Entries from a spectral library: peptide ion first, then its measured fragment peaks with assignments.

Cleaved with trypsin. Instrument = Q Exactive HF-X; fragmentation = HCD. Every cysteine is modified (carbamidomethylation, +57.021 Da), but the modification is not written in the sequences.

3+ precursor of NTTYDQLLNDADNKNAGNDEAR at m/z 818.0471
- 129.104 Th, 76
- 136.078 Th, 125 imm(Y)
- 143.084 Th, 67
- 147.115 Th, 96
- 171.079 Th, 101
- 175.122 Th, 67 y1
- 186.090 Th, 100
- 188.106 Th, 218 y3(2+)
- 198.091 Th, 56 b2-18
- 207.116 Th, 123
- 210.028 Th, 101
- 216.101 Th, 321 b2
- 235.111 Th, 118
- 246.160 Th, 68 y2
- 278.118 Th, 67
- 299.139 Th, 113 b3-18
- 299.176 Th, 118
- 305.186 Th, 293
- 349.155 Th, 445
- 361.249 Th, 60
- 370.214 Th, 119
- 377.150 Th, 85
- 392.199 Th, 124
- 404.257 Th, 68
- 417.223 Th, 57
- 420.194 Th, 817
- 421.184 Th, 74
- 475.292 Th, 64
- 488.257 Th, 160
- 491.232 Th, 67
- 505.285 Th, 118
- 516.253 Th, 87
- 533.280 Th, 190
- 559.300 Th, 75
- 576.344 Th, 118
- 587.289 Th, 59
- 604.321 Th, 67
- 661.298 Th, 92 y6
- 732.339 Th, 77 y7
- 751.378 Th, 65
- 752.336 Th, 157 y14(2+)
- 762.410 Th, 491
- 800.378 Th, 78
- 808.435 Th, 93
- 808.878 Th, 273 y15(2+)
- 809.900 Th, 76
- 812.374 Th, 56 precursor-17(3+)
- 846.380 Th, 116 y8
- 861.477 Th, 117
- 865.421 Th, 148 y16(2+)
- 918.502 Th, 400
- 920.935 Th, 79 y17-17(2+)
- 929.451 Th, 110 y17(2+)
- 986.965 Th, 254 y18(2+)
- 1032.547 Th, 427
- 1033.535 Th, 143
- 1068.497 Th, 248 y19(2+)
- 1086.555 Th, 96
- 1088.523 Th, 64 y10
- 1103.583 Th, 999
- 1119.026 Th, 228 y20(2+)
- 1135.588 Th, 57
- 1216.667 Th, 245
- 1287.713 Th, 94
Certainty: secure

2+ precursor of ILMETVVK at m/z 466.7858
- 110.073 Th, 480
- 120.083 Th, 136
- 129.068 Th, 123
- 129.104 Th, 264 y1-18
- 130.088 Th, 135 y1-17
- 136.078 Th, 258
- 147.115 Th, 234 y1
- 155.084 Th, 749
- 158.095 Th, 113
- 171.079 Th, 185
- 172.110 Th, 155
- 173.095 Th, 91
- 175.122 Th, 292
- 185.094 Th, 87
- 185.168 Th, 210
- 187.110 Th, 157
- 189.090 Th, 223
- 197.132 Th, 93
- 199.183 Th, 831 a2
- 207.116 Th, 155
- 209.107 Th, 171
- 213.090 Th, 92
- 213.163 Th, 137
- 215.118 Th, 274
- 217.085 Th, 566
- 218.154 Th, 161
- 226.158 Th, 416
- 227.179 Th, 249 b2
- 235.111 Th, 111
- 237.138 Th, 106
- 246.185 Th, 146 y2
- 254.154 Th, 932
- 265.026 Th, 93
- 325.228 Th, 255
- 339.243 Th, 102
- 341.223 Th, 141
- 350.223 Th, 97
- 353.223 Th, 658
- 355.213 Th, 262
- 362.143 Th, 122
- 367.239 Th, 191
- 373.073 Th, 129
- 378.181 Th, 80
- 393.188 Th, 85
- 431.062 Th, 999
- 431.206 Th, 141
- 438.314 Th, 225
- 443.201 Th, 113
- 443.711 Th, 92
- 446.305 Th, 134 y4
- 449.072 Th, 797
- 449.221 Th, 177
- 454.283 Th, 204
- 461.214 Th, 106
- 517.954 Th, 166
- 567.369 Th, 245
- 573.287 Th, 100
- 575.351 Th, 132 y5
- 670.386 Th, 255
- 706.390 Th, 826 y6
- 727.901 Th, 237
- 785.367 Th, 127
- 819.476 Th, 363 y7
- 886.416 Th, 125
Certainty: secure

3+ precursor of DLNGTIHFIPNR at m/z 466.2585
- 110.073 Th, 39 imm(H)
- 120.083 Th, 92 imm(F)
- 129.105 Th, 53
- 130.089 Th, 45
- 134.995 Th, 24
- 136.078 Th, 134
- 143.120 Th, 999
- 147.115 Th, 116
- 171.115 Th, 275
- 173.120 Th, 28
- 175.121 Th, 27 y1
- 183.115 Th, 23
- 186.090 Th, 24
- 187.147 Th, 36
- 193.100 Th, 32
- 197.132 Th, 34
- 199.183 Th, 46
- 201.126 Th, 257 a2
- 219.116 Th, 48
- 233.168 Th, 29
- 235.148 Th, 34
- 242.154 Th, 30
- 255.113 Th, 26
- 260.200 Th, 58
- 263.143 Th, 25
- 267.119 Th, 48
- 273.124 Th, 26
- 300.948 Th, 26
- 335.688 Th, 47
- 368.200 Th, 41
- 369.194 Th, 25 y3-17
- 373.284 Th, 37
- 374.289 Th, 45
- 386.219 Th, 80 y3
- 387.213 Th, 30
- 392.222 Th, 54 y6(2+)
- 402.252 Th, 107
- 454.347 Th, 31
- 456.800 Th, 24
- 482.280 Th, 23 y4-17
- 499.302 Th, 59 y4
- 500.299 Th, 40
- 565.318 Th, 22
- 574.408 Th, 41
- 575.417 Th, 48
- 576.312 Th, 39 y10-17(2+)
- 584.824 Th, 55 y10(2+)
- 622.335 Th, 42
- 624.455 Th, 23
- 637.329 Th, 40
- 646.378 Th, 89 y5
- 648.367 Th, 27
- 670.365 Th, 37
- 688.453 Th, 77
- 689.455 Th, 138
- 706.390 Th, 50
- 717.423 Th, 38
- 743.468 Th, 32
- 758.487 Th, 48
- 759.490 Th, 238
- 760.493 Th, 623
- 783.437 Th, 68 y6
- 818.471 Th, 33
- 819.484 Th, 35
Certainty: secure